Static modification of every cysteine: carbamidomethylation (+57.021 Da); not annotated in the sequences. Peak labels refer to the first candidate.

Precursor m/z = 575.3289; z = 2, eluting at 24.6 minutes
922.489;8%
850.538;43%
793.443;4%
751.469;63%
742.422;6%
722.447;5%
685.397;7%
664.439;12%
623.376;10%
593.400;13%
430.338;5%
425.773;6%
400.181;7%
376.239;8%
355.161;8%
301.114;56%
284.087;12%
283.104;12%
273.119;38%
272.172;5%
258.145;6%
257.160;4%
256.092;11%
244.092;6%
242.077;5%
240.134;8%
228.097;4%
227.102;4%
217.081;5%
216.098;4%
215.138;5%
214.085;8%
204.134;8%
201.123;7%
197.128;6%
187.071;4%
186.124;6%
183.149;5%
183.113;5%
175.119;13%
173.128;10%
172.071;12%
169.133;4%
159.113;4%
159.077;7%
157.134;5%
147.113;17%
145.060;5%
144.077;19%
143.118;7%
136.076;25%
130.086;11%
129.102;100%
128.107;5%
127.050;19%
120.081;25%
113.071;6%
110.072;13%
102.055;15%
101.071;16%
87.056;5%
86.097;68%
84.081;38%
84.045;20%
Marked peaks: 147.113 -> y(1), 793.443 -> y(6), 922.489 -> y(7), 129.102 -> y(1)-H2O, 130.086 -> y(1)-NH3, 257.160 -> y(2)-H2O, 258.145 -> y(2)-NH3, 84.045 -> immonium E-H2O, 84.081 -> immonium K-NH3, 86.097 -> immonium L/I, 101.071 -> immonium Q, 102.055 -> immonium E, 136.076 -> immonium Y
Best hit: VKEYELLQK
ID confidence: 90%
Not ruled out: none
PTMs: none
Theoretical neutral mass: 1148.6441 Da
Precursor mass error: -0.8 ppm
Intensity explained: 37%
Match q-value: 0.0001
Species: Phaeodactylum tricornutum
Stretches of unproven order: V1-K2, Y4-Q8

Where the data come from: Biological source: Phaeodactylum tricornutum. Sample conditions: material: cells. Peptides were generated by digestion with trypsin. Data acquired on Q Exactive Plus.